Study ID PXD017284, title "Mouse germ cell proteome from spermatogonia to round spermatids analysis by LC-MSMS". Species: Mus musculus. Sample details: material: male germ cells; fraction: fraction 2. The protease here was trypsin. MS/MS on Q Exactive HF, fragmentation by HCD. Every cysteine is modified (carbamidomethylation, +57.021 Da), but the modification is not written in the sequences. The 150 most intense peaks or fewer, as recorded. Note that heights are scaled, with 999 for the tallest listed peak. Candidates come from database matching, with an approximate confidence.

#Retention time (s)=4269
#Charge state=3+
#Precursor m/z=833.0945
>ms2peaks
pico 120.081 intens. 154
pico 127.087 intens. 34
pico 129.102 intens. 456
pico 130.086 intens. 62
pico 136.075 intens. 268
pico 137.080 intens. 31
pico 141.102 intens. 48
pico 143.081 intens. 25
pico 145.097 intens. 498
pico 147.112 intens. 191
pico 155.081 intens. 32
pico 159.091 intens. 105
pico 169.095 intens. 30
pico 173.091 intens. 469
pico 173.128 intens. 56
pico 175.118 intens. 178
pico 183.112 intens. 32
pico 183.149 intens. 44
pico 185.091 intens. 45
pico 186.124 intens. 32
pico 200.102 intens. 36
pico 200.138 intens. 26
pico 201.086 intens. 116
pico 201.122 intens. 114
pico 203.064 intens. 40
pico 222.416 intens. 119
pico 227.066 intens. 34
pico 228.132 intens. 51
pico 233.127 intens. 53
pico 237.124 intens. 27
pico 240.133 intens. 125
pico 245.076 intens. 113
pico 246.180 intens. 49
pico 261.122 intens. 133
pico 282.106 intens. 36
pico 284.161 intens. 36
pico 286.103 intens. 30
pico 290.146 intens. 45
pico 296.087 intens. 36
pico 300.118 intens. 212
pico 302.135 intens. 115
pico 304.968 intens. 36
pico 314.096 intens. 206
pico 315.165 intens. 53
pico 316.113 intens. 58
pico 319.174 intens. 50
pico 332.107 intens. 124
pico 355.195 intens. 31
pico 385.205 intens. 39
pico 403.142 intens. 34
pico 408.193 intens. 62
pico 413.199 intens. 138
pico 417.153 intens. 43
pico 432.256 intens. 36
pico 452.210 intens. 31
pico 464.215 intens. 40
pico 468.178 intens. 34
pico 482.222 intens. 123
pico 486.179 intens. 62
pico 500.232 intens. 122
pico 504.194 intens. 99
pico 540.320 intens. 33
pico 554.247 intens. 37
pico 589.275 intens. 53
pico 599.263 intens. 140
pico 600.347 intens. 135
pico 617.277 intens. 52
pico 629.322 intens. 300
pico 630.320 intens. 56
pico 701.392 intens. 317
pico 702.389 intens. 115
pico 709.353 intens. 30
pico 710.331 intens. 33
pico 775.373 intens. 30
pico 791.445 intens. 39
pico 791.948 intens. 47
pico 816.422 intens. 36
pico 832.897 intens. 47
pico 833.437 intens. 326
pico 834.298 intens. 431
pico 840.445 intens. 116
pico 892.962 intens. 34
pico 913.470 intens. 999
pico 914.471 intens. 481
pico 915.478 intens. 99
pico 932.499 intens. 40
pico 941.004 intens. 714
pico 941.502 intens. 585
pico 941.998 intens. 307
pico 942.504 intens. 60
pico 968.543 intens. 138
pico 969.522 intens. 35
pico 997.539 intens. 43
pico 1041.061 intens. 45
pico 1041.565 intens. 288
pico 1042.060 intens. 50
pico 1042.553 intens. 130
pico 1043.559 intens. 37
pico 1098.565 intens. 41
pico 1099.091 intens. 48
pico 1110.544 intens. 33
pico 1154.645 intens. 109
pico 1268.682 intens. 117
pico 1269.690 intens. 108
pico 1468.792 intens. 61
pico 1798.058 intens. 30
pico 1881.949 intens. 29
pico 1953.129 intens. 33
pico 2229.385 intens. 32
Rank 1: TAEDSLPSDLSLNLKPDTPALSGR (confidence 0.99)
Elemental formula: C106H177N29O40 | Mass error: -3.6 ppm | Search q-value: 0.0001 | From protein: Zinc finger FYVE domain-containing protein (Zfyve9, A2A8R0) | Residues: 324-347 | Stretches of unproven order: T1-A2, P7-D9, S11-L12, P19-A20, S22-G23
Matched peaks: 913.470 = y(9), 941.004 = y(18)²⁺, 941.502 = y(18)²⁺+i, 145.097 = a(2), 914.471 = y(9)+i, 173.091 = b(2), 701.392 = y(7), 941.998 = y(18)²⁺+2i, 1041.565 = y(10), 300.118 = internal PSD, 314.096 = internal EDS-H2O, 175.118 = y(1), 599.263 = b(6)-H2O, 413.199 = internal DSLP, 600.347 = y(6), 332.107 = internal EDS, 482.222 = internal PDTPA, 500.232 = internal PSDLS, 1268.682 = y(12), 201.086 = internal AE, 840.445 = y(16)-NH3²⁺, 702.389 = y(7)+i, 302.135 = b(3), 201.122 = internal SL, 245.076 = internal ED, 1154.645 = y(11), 1269.690 = y(12)+i, 504.194 = b(5), 915.478 = y(9)+2i, 486.179 = b(5)-H2O, 1468.792 = y(14), 942.504 = y(18)²⁺+3i, 316.113 = internal AED, 173.128 = internal SL-CO, 315.165 = internal SLN, 617.277 = b(6), 228.132 = internal LN, 319.174 = y(3), 141.102 = internal PA-CO, 791.948 = y(15)²⁺+i, 1041.061 = y(20)²⁺, 185.091 = internal PS, 417.153 = b(4), 997.539 = y(19)²⁺, 1098.565 = y(21)²⁺, 203.064 = internal DS, 932.499 = y(18)-NH3²⁺, 791.445 = y(15)²⁺, 385.205 = internal SLPS, 282.106 = internal PSD-H2O, 816.422 = y(8), 432.256 = y(4), 227.066 = internal ED-H2O, 403.142 = internal AEDS, 183.112 = internal SL-H2O, 155.081 = b(2)-H2O, 169.095 = internal PA, 200.138 = internal LN-CO